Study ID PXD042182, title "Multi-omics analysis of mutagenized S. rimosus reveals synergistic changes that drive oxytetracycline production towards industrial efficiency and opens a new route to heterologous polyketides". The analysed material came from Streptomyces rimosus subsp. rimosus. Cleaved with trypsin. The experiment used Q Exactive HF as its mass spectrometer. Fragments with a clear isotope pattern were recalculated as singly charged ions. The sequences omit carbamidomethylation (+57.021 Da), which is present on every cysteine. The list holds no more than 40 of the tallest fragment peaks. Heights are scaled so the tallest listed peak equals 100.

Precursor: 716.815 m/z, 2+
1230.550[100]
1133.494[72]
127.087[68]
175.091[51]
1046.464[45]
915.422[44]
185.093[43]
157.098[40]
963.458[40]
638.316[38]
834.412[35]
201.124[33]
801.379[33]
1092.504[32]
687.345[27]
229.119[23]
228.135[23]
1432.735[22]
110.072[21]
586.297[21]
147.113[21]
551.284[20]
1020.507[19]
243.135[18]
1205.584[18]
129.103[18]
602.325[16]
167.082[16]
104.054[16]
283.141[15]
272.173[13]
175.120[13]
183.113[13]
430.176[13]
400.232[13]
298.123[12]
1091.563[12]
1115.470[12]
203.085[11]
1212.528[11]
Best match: AMPSMNYSFQEK
How sure: firm
Other possibilities: none close
Formula: C62H93N15O20S2; Matched intensity: 53%; Bonds covered: 8 of 11; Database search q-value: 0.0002
Peak assignments:
y1	147.113
y4	551.284
y5	638.316
y6	801.379
y7	915.422
y8	1046.464
y9	1133.494
y10	1230.550
b2	203.085
y1-H2O	129.103
y10-H2O	1212.528
a2	175.091
int PS-CO	157.098
int PS-H2O	167.082
int PS	185.093
int PSMN	430.176
M immonium	104.054